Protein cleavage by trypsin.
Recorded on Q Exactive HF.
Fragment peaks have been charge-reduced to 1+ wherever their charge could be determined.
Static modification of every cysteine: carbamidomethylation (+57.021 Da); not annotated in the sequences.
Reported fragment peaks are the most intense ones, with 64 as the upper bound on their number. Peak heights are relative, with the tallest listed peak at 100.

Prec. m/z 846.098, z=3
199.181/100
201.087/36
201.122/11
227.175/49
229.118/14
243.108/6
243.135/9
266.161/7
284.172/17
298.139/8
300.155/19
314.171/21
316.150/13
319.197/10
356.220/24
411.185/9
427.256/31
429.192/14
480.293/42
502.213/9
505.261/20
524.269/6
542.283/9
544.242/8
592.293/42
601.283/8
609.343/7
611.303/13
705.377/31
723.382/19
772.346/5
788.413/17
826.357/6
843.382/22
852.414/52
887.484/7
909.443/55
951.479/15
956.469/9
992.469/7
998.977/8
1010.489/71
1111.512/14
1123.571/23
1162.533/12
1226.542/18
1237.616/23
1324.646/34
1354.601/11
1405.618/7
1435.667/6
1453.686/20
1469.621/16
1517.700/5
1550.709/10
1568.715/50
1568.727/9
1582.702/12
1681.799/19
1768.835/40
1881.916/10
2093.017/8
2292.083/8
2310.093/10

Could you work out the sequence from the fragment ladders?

The precursor, m/z 846.098 with charge state 3+, has neutral mass 2535.272 Da.

y series, C-terminal end first, starting from the mass of water plus a proton (19.018):
y2 284.172: +265.154 = a gap consistent with H + K
y4 480.293: +196.121 = a gap consistent with P + V
y6 723.382: +243.089 = a gap consistent with D + Q, or E + N, or G + W
y7 852.414: +129.032 = E
y8 909.443: +57.029 = G
y9 1010.489: +101.046 = T
y10 1123.571: +113.082 = L/I
y11 1237.616: +114.045 = N
y12 1324.646: +87.030 = S
y13 1453.686: +129.040 = E
y14 1568.715: +115.029 = D
y15 1681.799: +113.084 = L/I
y16 1768.835: +87.036 = S
y17 1881.916: +113.081 = L/I
y ion 2310.093: +428.177 = a stretch of undetermined residues
The last y ion falls 226.19 short of MH+, which corresponds to tentatively L/I + L/I

We read the b series from the N-terminus, starting from a proton (1.007):
b2 227.175: +226.168 = tentatively L/I + L/I
b3 356.220: +129.045 = E
b4 427.256: +71.036 = A

The complement of y 1881.916 lies 228.11 from b 427.256: a gap consistent with D + L/I, or E + V

Result: [226.168 Da]EA[228.11 Da]LSLDESNLTGE[243.089 Da][196.121 Da][265.154 Da], incomplete where a mass is shown. Mass does not tell L from I, so L stands for either.

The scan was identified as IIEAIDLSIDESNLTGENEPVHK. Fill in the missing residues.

226.168 Da is II, whose residues add up to 226.168.
228.11 Da is ID, whose residues add up to 228.111.
243.089 Da is NE, whose residues add up to 243.086.
196.121 Da is PV, whose residues add up to 196.121.
265.154 Da is HK, whose residues add up to 265.154.
Total: 2535.270 Da calculated, 2535.272 Da from the precursor.

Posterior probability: 99%
Explained peaks:
| m/z | ion |
|---|---|
| 284.172 | y_2+ |
| 480.293 | y_4+ |
| 723.382 | y_6+ |
| 852.414 | y_7+ |
| 909.443 | y_8+ |
| 1010.489 | y_9+ |
| 1123.571 | y_10+ |
| 1237.616 | y_11+ |
| 1324.646 | y_12+ |
| 1453.686 | y_13+ |
| 1568.715 | y_14+ |
| 1681.799 | y_15+ |
| 1768.835 | y_16+ |
| 1881.916 | y_17+ |
| 998.977 | y_18++ |
| 2310.093 | y_21+ |
| 227.175 | b_2+ |
| 356.220 | b_3+ |
| 427.256 | b_4+ |
| 266.161 | y_2-H2O+ |
| 992.469 | y_9-H2O+ |
| 1435.667 | y_13-H2O+ |
| 1550.709 | y_14-H2O+ |
| 2093.017 | y_19-NH3+ |
| 2292.083 | y_21-H2O+ |
| 199.181 | a_2+ |
| 201.087 | internal-EA |
| 201.122 | internal-LS |
| 229.118 | internal-ID |
| 243.135 | internal-IE |
| 298.139 | internal-DLS-H2O |
| 300.155 | internal-AID |
| 314.171 | internal-IEA |
| 316.150 | internal-DLS |